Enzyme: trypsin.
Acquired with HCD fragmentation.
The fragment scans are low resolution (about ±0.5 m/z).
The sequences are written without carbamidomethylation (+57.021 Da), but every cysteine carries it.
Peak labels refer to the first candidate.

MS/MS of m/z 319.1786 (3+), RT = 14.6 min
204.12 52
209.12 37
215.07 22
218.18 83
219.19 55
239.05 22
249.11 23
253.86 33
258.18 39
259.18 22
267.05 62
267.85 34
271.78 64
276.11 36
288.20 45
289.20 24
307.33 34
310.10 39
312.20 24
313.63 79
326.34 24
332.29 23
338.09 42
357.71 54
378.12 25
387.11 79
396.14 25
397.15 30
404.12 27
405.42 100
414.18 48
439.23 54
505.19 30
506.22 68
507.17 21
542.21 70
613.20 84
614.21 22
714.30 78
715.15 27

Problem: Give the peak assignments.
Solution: y2 at 276.11; y4 at 542.21; y4²⁺ at 271.78; y5 at 613.20; y5²⁺ at 307.33; y6 at 714.30; y6²⁺ at 357.71; y6³⁺ at 239.05; b7²⁺ at 405.42; b7-H2O²⁺ or b4-H2O at 396.14; y7²⁺ or b4 at 414.18; y5 M+1 at 614.21; y6 M+1 at 715.15

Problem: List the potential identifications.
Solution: KLTAHEEK
Estimated confidence: 99%
Could also be: none close

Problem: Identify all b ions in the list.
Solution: b7.